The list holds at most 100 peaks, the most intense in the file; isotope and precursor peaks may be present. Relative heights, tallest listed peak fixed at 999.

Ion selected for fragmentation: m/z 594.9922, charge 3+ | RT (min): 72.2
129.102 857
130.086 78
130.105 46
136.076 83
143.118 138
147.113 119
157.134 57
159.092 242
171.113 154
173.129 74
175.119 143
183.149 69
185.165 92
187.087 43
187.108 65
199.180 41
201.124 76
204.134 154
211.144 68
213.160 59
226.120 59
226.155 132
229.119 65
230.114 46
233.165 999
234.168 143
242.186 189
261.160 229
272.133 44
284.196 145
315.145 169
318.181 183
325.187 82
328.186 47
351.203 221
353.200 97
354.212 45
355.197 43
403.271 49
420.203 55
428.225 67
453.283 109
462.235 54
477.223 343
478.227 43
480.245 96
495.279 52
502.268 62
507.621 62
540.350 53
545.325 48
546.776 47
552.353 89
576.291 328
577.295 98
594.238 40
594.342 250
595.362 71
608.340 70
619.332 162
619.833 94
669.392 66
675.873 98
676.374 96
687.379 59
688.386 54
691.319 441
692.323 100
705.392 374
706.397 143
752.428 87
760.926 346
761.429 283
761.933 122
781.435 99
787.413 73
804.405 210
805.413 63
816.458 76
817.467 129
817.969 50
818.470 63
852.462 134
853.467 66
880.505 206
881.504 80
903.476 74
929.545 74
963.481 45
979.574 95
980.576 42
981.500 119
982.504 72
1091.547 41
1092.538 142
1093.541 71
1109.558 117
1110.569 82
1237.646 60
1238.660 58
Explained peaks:
| m/z | ion |
|---|---|
| 175.119 | y1 |
| 420.203 | y3 |
| 477.223 | y4 |
| 576.291 | y5 |
| 691.319 | y6 |
| 804.405 | y7 |
| 903.476 | y8 |
| 315.145 | b3 |
| 428.225 | b4 |
| 781.435 | b8 |
| 880.505 | b9 |
| 979.574 | b10 |
| 272.133 | y2-NH3 |
| 226.120 | PGA internal |
| 325.187 | PGAV internal |
| 328.186 | VID internal |
| 354.212 | KPGA internal |
| 159.092 | imm W |
| 478.227 | y4 M+1 |
| 577.295 | y5 M+1 |
| 692.323 | y6 M+1 |
| 805.413 | y7 M+1 |
| 881.504 | b9 M+1 |
| 980.576 | b10 M+1 |
ID: GAWIKPGAVVIDVGMNR, 99%
Mods: none
Formula: C80H131N23O21S
Calculated mass: 1781.9611 Da
Mass error: -3.5 ppm
Explained intensity: 25%
Bond coverage: 10 of 16
Organism: Myxococcus xanthus
Observed mass: 1781.955 Da
Order not fixed by the main ion series: G1-W3, K5-A8, M15-N16
Probably mixed in: FLGLLKQEFPKEFGK, charge 3, m/z 594.34; its peaks: y1 147.113, y2 204.134, b2 261.160, b3 318.181, y3 351.203, y4 480.245, y5 608.340, y6 705.392, y7 852.462, b8 929.545, y8 981.500, y9 1109.558

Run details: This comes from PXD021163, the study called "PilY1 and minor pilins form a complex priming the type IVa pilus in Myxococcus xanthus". Origin (species): Myxococcus xanthus DK 1622. Experimental condition: strain: DK1622 derivative. The peptides come from proteins digested with trypsin. Run on Q Exactive.